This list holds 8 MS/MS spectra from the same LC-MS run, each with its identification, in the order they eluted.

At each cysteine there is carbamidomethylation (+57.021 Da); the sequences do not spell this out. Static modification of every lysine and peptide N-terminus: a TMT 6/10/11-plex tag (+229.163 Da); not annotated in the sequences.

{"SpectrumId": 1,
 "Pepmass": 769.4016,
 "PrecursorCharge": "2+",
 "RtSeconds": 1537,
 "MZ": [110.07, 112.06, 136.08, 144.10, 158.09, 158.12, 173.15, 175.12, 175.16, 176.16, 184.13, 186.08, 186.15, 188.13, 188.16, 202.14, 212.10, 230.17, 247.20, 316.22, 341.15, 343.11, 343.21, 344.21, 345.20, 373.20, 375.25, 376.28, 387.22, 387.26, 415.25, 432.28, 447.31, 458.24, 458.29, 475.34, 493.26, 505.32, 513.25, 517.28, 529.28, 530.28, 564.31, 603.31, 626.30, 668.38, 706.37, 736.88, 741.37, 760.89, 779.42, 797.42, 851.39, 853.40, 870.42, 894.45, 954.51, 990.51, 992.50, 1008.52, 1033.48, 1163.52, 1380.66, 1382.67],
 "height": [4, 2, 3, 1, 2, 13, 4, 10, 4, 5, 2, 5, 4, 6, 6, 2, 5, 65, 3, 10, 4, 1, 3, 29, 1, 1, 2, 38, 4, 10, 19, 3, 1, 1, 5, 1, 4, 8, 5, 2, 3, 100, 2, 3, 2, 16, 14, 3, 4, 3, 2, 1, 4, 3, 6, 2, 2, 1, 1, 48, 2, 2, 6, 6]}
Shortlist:
1) NAN(deam)PNEYEK, probability 99%
PTMs: deamidation on N3 | Formula: C61[13C]8H106N14[15N]2O23 | Precursor error: +3.9 ppm | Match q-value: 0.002 | From protein: Myosin-binding protein C, slow-type (Mybpc1, A0A571BEN1) | Residues the ladder does not order: P4-N5
Labelled peaks:
y1	376.28
y2	505.32
y3	668.38
y4	797.42
y6	1008.52
b1	344.21
b2	415.25
b3	530.28
b5	741.37
b6	870.42
b7	1033.48
y4-H2O	779.42
y5-NH3	894.45
y6-H2O	990.51
b3-NH3	513.25
a1	316.22
a2	387.26
prec-NH3^2	760.89
internal PN	212.10
internal PNE	341.15
imm Y	136.08
tag ion	230.17

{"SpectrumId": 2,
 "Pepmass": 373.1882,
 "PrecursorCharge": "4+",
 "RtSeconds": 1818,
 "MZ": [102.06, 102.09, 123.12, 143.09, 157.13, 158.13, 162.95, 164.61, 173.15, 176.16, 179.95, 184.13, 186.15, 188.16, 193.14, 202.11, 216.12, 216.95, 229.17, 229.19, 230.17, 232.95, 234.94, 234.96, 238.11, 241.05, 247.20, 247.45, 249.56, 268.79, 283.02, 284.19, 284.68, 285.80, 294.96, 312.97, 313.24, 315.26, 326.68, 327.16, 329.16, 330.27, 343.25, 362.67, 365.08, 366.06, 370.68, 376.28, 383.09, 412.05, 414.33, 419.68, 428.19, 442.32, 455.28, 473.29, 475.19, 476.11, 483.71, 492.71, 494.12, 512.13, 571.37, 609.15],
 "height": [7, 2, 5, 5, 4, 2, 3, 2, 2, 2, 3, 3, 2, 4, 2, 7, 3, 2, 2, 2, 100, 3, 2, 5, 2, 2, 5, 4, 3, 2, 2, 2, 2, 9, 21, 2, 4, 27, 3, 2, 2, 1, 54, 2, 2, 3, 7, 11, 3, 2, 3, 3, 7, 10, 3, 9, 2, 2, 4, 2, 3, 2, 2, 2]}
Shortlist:
1) LVEDM(ox)ENK and a calcium ion in place of two protons (+37.947 Da), position not fixed by the fragments, probability 90%
From protein: F-actin-capping protein subunit beta (Capzb, P47757)
Labelled peaks:
y1	376.28
y3^2	329.16
b1	343.25
b2	442.32
b3	571.37
y2-NH3	473.29
a1	315.26
a2	414.33
imm E	102.06
tag ion	230.17

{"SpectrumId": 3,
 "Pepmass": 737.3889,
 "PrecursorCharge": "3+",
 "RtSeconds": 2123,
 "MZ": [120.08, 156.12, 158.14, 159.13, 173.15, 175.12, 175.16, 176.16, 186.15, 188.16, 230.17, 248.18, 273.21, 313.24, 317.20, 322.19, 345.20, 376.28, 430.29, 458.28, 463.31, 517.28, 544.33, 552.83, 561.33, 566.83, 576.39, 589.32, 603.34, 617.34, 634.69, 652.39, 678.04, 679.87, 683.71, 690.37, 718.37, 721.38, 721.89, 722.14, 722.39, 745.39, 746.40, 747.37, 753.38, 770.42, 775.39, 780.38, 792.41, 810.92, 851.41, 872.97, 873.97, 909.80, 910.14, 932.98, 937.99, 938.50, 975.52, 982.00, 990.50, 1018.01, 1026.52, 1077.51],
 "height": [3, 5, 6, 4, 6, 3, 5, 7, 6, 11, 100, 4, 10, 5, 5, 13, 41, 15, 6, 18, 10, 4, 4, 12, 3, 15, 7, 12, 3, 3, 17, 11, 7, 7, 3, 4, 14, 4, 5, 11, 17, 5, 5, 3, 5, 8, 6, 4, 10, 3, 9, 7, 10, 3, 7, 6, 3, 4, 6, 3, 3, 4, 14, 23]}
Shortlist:
1) DLMEGKPEAKDEC as its M+1 isotope, probability 99%
PTMs: only the fixed ones | Formula: C85[13C]12H160N19[15N]3O31S2 | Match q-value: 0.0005 | From protein: Cytochrome c oxidase assembly protein COX19 (Cox19, Q8K0C8) | Residues the ladder does not order: P7-E8, K10-C13
Labelled peaks:
y4	780.38
y5	851.41
y7	1077.51
y9^2	746.40
y10^2	810.92
y12^2	932.98
b1	345.20
b2	458.28
b3	589.32
b4	718.37
b5	775.39
b6^2	566.83
b8^2	679.87
a1	317.20
a2	430.29
a3	561.33
a4	690.37
internal EGK	544.33
internal PEAKD	770.42
tag ion	230.17

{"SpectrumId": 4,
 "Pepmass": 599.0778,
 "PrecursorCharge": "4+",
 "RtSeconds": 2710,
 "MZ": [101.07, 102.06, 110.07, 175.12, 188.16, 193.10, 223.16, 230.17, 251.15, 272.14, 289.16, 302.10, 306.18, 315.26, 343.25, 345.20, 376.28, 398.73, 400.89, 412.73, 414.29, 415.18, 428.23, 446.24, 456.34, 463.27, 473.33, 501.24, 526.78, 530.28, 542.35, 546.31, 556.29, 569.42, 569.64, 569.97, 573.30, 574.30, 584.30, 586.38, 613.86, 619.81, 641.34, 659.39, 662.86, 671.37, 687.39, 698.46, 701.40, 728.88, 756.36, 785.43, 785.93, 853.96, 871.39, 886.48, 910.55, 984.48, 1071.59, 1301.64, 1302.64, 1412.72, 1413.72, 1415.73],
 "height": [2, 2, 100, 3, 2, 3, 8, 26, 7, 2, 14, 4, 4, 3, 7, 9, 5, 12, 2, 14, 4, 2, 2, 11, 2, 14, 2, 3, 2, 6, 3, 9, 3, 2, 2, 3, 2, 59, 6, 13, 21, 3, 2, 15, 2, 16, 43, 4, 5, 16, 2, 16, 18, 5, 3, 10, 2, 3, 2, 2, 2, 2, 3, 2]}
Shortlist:
1) DTQLHLDDALRGQDD(-h2o)LK, probability 85%
PTMs: dehydration on D15 | Formula: C97[13C]8H171N27[15N]2O34 | Precursor error: +2.9 ppm | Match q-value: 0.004 | From protein: Myosin-4 (Myh4, Q5SX39) | Residues the ladder does not order: L10-R11, G12-Q13, D15-L16
Labelled peaks:
y1	376.28
y3	586.38
y4	701.40
y6	886.48
y9^2	613.86
y10^2	671.37
y11^2	728.88
y12^2	785.43
y13^2	853.96
y13^3	569.64
b1	345.20
b2	446.24
b3	574.30
b4	687.39
b5^2	412.73
b7^2	526.78
b8^2	584.30
b9^2	619.81
y10-NH3^2	662.86
b2-H2O	428.23
b3-H2O	556.29
a3	546.31
a4	659.39
internal LH-CO	223.16
internal LH	251.15
internal DDA	302.10
internal LDDA	415.18
imm Q	101.07
imm H	110.07
tag ion	230.17
y13^3 isotope	569.97
y12^2 isotope	785.93

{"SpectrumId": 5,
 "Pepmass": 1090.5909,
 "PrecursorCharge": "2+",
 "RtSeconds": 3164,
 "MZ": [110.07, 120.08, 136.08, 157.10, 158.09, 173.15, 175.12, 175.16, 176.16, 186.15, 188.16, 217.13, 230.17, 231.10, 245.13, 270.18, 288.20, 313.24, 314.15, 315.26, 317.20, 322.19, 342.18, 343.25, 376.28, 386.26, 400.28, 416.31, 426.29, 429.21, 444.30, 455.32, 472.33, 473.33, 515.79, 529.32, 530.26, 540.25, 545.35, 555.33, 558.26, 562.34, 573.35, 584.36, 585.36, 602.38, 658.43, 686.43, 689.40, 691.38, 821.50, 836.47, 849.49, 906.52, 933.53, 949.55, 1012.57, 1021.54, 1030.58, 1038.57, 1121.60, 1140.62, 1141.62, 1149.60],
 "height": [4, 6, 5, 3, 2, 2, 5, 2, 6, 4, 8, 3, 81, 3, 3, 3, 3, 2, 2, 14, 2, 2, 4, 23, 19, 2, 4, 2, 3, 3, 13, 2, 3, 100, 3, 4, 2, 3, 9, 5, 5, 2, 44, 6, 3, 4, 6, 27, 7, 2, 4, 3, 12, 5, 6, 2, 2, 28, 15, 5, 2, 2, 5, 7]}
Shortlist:
1) LTELYGDQPPFSEPK as its M+1 isotope, probability 99%
PTMs: only the fixed ones | Formula: C95[13C]8H157N19[15N]2O30 | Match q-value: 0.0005 | Residues the ladder does not order: none
Labelled peaks:
y1	376.28
y2	473.33
y3	602.38
y4	689.40
y5	836.47
y6	933.53
y7	1030.58
y7^2	515.79
b1	343.25
b2	444.30
b3	573.35
b4	686.43
b5	849.49
b6	906.52
b7	1021.54
b8	1149.60
y2-H2O	455.32
y3-H2O	584.36
y7-H2O	1012.57
y8-H2O	1140.62
b2-H2O	426.29
b3-H2O	555.33
a1	315.26
a2	416.31
a3	545.35
a4	658.43
a5	821.50
a8	1121.60
internal PF-CO	217.13
internal TE	231.10
internal PF	245.13
internal PPF	342.18
internal PPFS	429.21
internal PPFSE	558.26
imm F	120.08
imm Y	136.08
tag ion	230.17
y8-H2O isotope	1141.62

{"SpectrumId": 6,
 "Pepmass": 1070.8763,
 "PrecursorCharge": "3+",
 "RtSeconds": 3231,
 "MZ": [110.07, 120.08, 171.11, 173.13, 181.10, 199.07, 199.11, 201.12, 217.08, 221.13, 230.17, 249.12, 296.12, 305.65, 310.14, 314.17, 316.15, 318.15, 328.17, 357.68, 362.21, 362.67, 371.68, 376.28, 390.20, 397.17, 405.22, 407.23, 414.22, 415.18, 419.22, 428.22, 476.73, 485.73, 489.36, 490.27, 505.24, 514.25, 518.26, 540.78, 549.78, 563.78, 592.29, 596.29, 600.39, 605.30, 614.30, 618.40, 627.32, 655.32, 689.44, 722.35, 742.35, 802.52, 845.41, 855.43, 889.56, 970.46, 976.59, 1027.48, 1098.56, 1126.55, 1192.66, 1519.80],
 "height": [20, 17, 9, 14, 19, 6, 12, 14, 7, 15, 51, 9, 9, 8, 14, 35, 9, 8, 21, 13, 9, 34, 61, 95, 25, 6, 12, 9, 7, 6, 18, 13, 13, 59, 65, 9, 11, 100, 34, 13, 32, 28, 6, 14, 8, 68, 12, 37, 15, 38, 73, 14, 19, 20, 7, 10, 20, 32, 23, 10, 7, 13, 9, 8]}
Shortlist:
1) CQHSLDGVTFSLDPTESESSIAELK as its M+2 isotope, probability 99%
PTMs: only the fixed ones | Formula: C132[13C]8H224N32[15N]2O49S | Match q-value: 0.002 | From protein: Dystonin (Dst, Q91ZU6) | Residues the ladder does not order: F10-D13, P14-E16, S17-E18
Labelled peaks:
y1	376.28
y2	489.36
y3	618.40
y4	689.44
y5	802.52
y6	889.56
y7	976.59
y9	1192.66
y12	1519.80
b1	390.20
b2	518.26
b3	655.32
b3^2	328.17
b4	742.35
b4^2	371.68
b5	855.43
b5^2	428.22
b6	970.46
b6^2	485.73
b7	1027.48
b7^2	514.25
b8	1126.55
b8^2	563.78
b9^2	614.30
b13^2	845.41
y3-H2O	600.39
b4-H2O^2	362.67
b5-H2O^2	419.22
b6-H2O^2	476.73
b7-H2O^2	505.24
b9-H2O^2	605.30
b11-H2O^2	722.35
a1	362.21
a2	490.27
a3	627.32
a8	1098.56
internal PT-CO	171.11
internal SL-CO	173.13
internal PT-H2O	181.10
internal ES-H2O	199.07
internal PT	199.11
internal SL	201.12
internal ES	217.08
internal TF-CO	221.13
internal TF	249.12
internal SLD	316.15
internal PTES	415.18
imm H	110.07
imm F	120.08
tag ion	230.17

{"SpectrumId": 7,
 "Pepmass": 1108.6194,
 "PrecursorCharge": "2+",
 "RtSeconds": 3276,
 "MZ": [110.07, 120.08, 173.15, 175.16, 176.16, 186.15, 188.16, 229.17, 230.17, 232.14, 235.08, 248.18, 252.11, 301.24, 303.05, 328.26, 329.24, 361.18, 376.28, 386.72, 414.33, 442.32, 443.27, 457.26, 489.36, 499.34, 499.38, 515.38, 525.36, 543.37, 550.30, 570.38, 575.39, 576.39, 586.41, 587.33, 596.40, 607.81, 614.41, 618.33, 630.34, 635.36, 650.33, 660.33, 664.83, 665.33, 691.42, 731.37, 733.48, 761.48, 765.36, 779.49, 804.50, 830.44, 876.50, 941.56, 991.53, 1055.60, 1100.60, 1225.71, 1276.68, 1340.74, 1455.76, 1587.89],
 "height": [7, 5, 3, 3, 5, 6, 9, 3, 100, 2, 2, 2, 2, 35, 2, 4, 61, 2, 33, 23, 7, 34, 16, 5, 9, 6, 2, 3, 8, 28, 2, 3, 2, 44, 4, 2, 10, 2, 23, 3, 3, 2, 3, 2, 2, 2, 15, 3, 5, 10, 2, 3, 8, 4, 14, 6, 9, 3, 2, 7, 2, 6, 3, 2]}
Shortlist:
1) VITAFN(deam)DGLNHLDSLK, probability 99%
PTMs: deamidation on N6 | Formula: C94[13C]8H164N22[15N]2O30 | Precursor error: -0.5 ppm | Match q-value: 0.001 | Residues the ladder does not order: G8-L9
Labelled peaks:
y1	376.28
y2	489.36
y3	576.39
y4	691.42
y5	804.50
y6	941.56
y7	1055.60
y9	1225.71
y10	1340.74
y11	1455.76
b1	329.24
b2	442.32
b3	543.37
b4	614.41
b5	761.48
b6	876.50
b7	991.53
b3-H2O	525.36
b4-H2O	596.40
a1	301.24
a2	414.33
a3	515.38
a4	586.41
a5	733.48
internal NH	252.11
imm H	110.07
imm F	120.08
tag ion	230.17

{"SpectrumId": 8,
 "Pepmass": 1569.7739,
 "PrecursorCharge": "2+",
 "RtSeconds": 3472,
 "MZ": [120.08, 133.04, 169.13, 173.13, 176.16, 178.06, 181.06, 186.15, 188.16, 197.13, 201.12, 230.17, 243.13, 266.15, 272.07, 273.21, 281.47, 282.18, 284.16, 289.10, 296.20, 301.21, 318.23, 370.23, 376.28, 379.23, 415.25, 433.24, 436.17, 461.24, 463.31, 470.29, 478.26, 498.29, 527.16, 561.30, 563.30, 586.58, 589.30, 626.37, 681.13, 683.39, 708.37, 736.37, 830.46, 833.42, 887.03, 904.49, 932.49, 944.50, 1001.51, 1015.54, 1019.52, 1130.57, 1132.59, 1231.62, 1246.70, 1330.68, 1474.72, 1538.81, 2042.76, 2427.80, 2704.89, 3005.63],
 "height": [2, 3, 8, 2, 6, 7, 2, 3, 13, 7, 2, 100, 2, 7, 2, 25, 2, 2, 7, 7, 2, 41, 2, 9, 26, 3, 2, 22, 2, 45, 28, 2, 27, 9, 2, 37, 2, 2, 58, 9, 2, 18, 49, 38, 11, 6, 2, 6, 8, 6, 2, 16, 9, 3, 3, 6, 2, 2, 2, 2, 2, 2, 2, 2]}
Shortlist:
1) ACQFPVSLLEECSGVTDANFGYSK as its M+1 isotope, probability 99%
PTMs: only the fixed ones | Formula: C132[13C]8H215N31[15N]2O44S2 | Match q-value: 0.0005 | From protein: Sodium/potassium-transporting ATPase subunit beta-3 (Atp1b3, P97370) | Residues the ladder does not order: L9-G14
Labelled peaks:
y1	376.28
y2	463.31
y3	626.37
y4	683.39
y5	830.46
y6	944.50
y7	1015.54
y8	1130.57
y9	1231.62
y10	1330.68
b1	301.21
b2	461.24
b3	589.30
b4	736.37
b5	833.42
b6	932.49
b7	1019.52
b8	1132.59
b7-H2O	1001.51
a1	273.21
a2	433.24
a3	561.30
a4	708.37
a6	904.49
internal PV-CO	169.13
internal SL-CO	173.13
internal PV	197.13
internal SL	201.12
internal LE	243.13
internal PVS-H2O	266.15
internal PVS	284.16
internal CQ	289.10
internal CQF	436.17
imm F	120.08
imm C(cam)	133.04
tag ion	230.17

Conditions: Organism(s): Mus musculus. Proteome profiling of tibialis anterior muscle from wild-type C57BL/6 mice and two dystrophin-deficient Duchenne muscular dystrophy models (mdx and mdx52) at three ages, with three mice per group. Each age was analysed as one TMT10 set containing all three genotypes, then fractionated by peptide isoelectric focusing. The peptides come from proteins digested with trypsin. Acquisition details: instrument Q Exactive, fragmentation HCD.